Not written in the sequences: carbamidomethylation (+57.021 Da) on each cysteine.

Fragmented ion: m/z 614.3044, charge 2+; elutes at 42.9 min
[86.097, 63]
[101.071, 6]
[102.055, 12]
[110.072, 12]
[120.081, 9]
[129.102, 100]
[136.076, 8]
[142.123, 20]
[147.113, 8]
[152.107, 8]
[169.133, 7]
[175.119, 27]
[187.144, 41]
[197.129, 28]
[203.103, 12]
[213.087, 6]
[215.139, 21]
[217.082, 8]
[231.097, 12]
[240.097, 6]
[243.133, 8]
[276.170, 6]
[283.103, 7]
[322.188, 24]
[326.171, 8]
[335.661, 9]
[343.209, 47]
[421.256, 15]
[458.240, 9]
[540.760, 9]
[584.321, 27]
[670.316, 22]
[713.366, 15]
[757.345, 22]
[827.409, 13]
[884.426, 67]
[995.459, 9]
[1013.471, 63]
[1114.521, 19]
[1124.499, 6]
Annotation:
- y1 +R, 175.119
- y2 +F, 322.188
- y3 +V, 421.256
- y4 +Y, 584.321
- y5 +E, 713.366
- y6 +N, 827.409
- y7 +G, 884.426
- y8 +E, 1013.471
- y9 +T, 1114.521
- b2 +LT, 215.139
- y8-H2O, 995.459
- b2-H2O, 197.129
- b3-H2O, 326.171
- a2, 187.144
- internal TE-CO, 203.103
- internal TE-H2O, 213.087
- internal TE, 231.097
- Imm-L/I, 86.097
- Imm-E, 102.055
- Imm-F, 120.081
- Imm-Y, 136.076
Rank 1: LTEGNEYVFR (prob. 99%)
Modified residues: none
Error: +0.9 ppm
Share of listed intensity explained: 61%
Bond coverage: 9 of 9
From protein: Titin (Ttn, A2ASS6)
Protein positions: 31685-31694
Protein's organism: Mus musculus
Measured neutral mass: 1226.594 Da
Residues whose order the peaks leave open: none

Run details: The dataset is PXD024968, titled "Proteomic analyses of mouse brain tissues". Derived from Mus musculus. Peptides were generated by digestion with trypsin. Peptides were fragmented with HCD and the spectra were recorded on Q Exactive HF.